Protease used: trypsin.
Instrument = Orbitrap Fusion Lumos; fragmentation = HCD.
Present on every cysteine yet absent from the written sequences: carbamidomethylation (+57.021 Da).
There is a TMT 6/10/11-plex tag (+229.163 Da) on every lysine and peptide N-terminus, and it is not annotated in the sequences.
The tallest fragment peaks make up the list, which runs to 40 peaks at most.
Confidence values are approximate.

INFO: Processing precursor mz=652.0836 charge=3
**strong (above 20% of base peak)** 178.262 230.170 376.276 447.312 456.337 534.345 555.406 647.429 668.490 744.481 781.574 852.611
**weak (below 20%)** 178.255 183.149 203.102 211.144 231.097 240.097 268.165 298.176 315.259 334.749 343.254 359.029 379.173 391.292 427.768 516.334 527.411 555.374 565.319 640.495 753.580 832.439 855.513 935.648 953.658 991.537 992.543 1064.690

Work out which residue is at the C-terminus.
That is lysine (K).

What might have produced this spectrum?
1) LLVLLATEQPLSAK	confident, 99%

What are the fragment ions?
183.149 PL-CO internal, 203.102 TE-CO internal, 211.144 PL internal, 230.170 intact tag, 231.097 TE internal, 298.176 PLS internal, 315.259 a1, 343.254 b1, 376.276 y1, 427.768 y6-H2O²⁺, 447.312 y2, 456.337 b2, 516.334 y3-H2O, 527.411 a3, 534.345 y3, 555.406 b3, 640.495 a4, 647.429 y4, 668.490 b4, 744.481 y5, 753.580 a5, 781.574 b5, 852.611 b6, 855.513 y6-NH3, 935.648 b7-H2O, 953.658 b7, 1064.690 b8-H2O

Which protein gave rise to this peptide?
Nucleotide exchange factor SIL1 (Sil1, A0A9J7FE92), residues 327 to 340; the same sequence is also encoded elsewhere (other genes: 1).

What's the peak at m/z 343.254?
m/z: 343.254 | Ion: b1 | Description: the first residue (L), charge 1+

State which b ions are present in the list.
b1, b2, b3, b4, b5, b6 and b7.

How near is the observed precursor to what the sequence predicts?
Calculated m/z 652.0833 implies an error of +0.5 ppm.